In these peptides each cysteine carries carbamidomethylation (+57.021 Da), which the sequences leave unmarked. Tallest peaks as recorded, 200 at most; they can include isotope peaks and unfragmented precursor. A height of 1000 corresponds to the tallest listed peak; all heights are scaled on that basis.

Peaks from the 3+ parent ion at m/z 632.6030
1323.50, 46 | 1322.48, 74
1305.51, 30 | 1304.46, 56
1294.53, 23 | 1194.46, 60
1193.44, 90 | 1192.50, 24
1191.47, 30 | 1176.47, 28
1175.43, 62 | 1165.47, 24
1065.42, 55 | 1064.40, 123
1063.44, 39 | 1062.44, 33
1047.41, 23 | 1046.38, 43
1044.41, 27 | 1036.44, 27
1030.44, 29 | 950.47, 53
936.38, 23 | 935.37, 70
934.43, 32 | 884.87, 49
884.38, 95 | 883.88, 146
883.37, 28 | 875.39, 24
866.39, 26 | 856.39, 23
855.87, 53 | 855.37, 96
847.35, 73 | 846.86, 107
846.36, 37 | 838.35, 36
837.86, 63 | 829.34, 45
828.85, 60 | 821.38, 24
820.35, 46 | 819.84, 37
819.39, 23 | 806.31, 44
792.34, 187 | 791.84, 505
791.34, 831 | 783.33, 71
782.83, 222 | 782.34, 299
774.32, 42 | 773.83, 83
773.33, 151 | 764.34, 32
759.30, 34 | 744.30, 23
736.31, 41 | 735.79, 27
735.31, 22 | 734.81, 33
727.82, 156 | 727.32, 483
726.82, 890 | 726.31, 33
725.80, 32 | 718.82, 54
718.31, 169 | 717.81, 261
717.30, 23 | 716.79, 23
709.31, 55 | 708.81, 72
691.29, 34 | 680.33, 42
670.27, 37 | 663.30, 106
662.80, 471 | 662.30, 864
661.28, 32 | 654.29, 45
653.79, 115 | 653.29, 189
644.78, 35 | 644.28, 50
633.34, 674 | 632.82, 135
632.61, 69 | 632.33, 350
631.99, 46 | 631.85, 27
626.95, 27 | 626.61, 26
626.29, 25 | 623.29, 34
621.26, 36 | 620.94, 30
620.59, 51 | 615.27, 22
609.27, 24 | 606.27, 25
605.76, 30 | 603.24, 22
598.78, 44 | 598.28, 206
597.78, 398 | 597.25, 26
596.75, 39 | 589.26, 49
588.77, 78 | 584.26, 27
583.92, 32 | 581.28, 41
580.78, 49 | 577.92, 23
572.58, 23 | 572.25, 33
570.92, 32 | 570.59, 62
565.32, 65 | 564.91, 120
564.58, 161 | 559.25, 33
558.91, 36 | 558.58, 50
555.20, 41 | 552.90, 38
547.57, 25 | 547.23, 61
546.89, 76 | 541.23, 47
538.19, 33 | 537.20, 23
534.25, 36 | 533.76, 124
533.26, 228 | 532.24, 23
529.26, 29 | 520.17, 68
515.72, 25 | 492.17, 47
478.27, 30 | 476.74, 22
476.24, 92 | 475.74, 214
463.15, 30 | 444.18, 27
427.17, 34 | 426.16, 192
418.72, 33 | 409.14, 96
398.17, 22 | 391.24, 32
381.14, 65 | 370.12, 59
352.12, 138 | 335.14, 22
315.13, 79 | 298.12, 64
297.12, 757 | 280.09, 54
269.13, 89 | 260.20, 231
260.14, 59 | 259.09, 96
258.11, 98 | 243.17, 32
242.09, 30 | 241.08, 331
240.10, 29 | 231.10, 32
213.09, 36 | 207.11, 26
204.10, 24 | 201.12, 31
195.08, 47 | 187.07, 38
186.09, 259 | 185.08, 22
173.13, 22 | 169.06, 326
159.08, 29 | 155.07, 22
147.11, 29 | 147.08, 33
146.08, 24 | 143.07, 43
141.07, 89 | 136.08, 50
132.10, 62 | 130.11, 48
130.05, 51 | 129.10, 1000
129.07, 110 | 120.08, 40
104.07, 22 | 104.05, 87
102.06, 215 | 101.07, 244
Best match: EGQEEEEDNRDSSMKL (near certain, 99%)
Molecular formula: C73H118N22O35S | Mass error: +1.1 ppm | Backbone bonds with an ion: 14 of 15 | Source protein: Chromogranin-A (CHGA, P10645) | Residues: 359-374 | Species: Homo sapiens | Order not fixed by the main ion series: D11-S12
Assigned peaks: y12++ at 726.82, y11++ at 662.30, y13++ at 791.34, b3-H2O at 297.12, y13++ isotope at 791.84, y12++ isotope at 727.32, y11++ isotope at 662.80, y10++ at 597.78, internal EE-H2O at 241.08, b2-H2O at 169.06, y13-H2O++ at 782.34, y12-H2O++ at 717.81, internal GQ at 186.09, Imm-Q at 101.07, y2 at 260.20, y9++ at 533.26, y13-H2O++ isotope at 782.83, a1 at 102.06, y8++ at 475.74, y10++ isotope at 598.28, b4-H2O at 426.16, y11-H2O++ at 653.29, y13++ 2nd isotope at 792.34, y12-H2O++ isotope at 718.31, y12++ 2nd isotope at 727.82, y15++ at 883.88, y9++ isotope at 533.76, y11-H2O++ isotope at 653.79, y14-NH3++ at 846.86, y11++ 2nd isotope at 663.30, internal QE at 258.11, internal EE at 259.09, y14++ at 855.37, y15++ isotope at 884.38, y8++ isotope at 476.24, Imm-M at 104.05, b3 at 315.13, y10-H2O++ at 588.77, y13-H2O++ 2nd isotope at 783.33, prec+++ at 632.61, b3-H2O isotope at 298.12, y1 at 132.10, y14+++ at 570.59, internal MK at 260.14, y12-H2O++ 2nd isotope at 718.82, y14++ isotope at 855.87, y8 at 950.47, y15++ 2nd isotope at 884.87, y10-NH3++ at 589.26, y11-H2O++ 2nd isotope at 654.29, y10++ 2nd isotope at 598.78, y6 at 680.33, b5-H2O at 555.20, b2 at 187.07, y14-H2O++ at 846.36, y9++ 2nd isotope at 534.25, b4-H2O isotope at 427.17, y7++ at 418.72, internal EE-CO at 231.10, y2-NH3 at 243.17, y3 at 391.24, y14+++ isotope at 570.92, y4 at 478.27, internal EE-H2O isotope at 242.09, internal QE-H2O at 240.10, a2 at 159.08, b4 at 444.18, y8++ 2nd isotope at 476.74

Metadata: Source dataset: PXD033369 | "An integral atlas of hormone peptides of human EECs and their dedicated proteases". Sampled organism(s): Homo sapiens. Recorded for this sample: genotype: wild type. Which protease was used? None; the peptides were measured undigested. Acquired on Orbitrap Exploris 480.